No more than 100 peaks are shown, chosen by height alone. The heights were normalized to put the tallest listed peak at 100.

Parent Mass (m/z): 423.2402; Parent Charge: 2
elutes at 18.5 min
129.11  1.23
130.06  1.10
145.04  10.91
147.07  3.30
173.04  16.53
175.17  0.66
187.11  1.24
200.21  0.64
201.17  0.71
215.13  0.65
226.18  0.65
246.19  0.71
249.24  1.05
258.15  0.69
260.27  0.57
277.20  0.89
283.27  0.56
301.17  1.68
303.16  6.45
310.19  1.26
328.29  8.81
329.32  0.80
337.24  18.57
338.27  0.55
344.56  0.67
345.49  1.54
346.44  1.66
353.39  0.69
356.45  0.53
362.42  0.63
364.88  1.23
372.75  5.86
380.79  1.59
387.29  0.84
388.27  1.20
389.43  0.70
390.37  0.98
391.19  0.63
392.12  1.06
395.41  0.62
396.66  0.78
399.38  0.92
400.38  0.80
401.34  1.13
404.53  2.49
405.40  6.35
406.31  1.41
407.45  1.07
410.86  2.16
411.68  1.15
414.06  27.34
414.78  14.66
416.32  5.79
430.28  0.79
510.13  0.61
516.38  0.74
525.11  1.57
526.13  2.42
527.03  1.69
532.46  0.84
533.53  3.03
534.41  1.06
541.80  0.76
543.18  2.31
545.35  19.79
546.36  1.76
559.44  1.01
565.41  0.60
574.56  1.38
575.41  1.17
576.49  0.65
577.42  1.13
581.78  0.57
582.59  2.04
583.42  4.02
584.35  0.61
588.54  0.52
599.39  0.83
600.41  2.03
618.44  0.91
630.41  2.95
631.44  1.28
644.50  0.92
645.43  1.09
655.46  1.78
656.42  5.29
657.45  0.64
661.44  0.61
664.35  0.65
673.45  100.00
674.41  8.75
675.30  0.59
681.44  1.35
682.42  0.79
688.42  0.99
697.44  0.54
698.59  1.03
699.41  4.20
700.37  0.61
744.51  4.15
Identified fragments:
147.07,y1
303.16,y3
416.32,y4
545.35,y5
673.45,y6
337.24,y6^2
744.51,y7
372.75,y7^2
173.04,b2
543.18,b5
600.41,b6
699.41,b7
656.42,y6-17
328.29,y6-18^2
526.13,b5-17
583.42,b6-17
145.04,a2
414.06,precursor-18^2
546.36,y5 isotope
584.35,b6-17 isotope
657.45,y6-17 isotope
674.41,y6 isotope
700.37,b7 isotope
Shortlist:
#1 TAQELGVK - 99%
Elemental formula: C36H64N10O13
Calculated mass: 844.4654 Da
Mass error: +0.5 ppm
Bonds covered: 7 of 7
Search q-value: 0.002
Order not fixed by the main ion series: none

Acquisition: The proteins were cleaved with trypsin. The instrument was LTQ Orbitrap Velos, and the fragmentation method was CID. The fragment scans are low resolution (about ±0.5 m/z).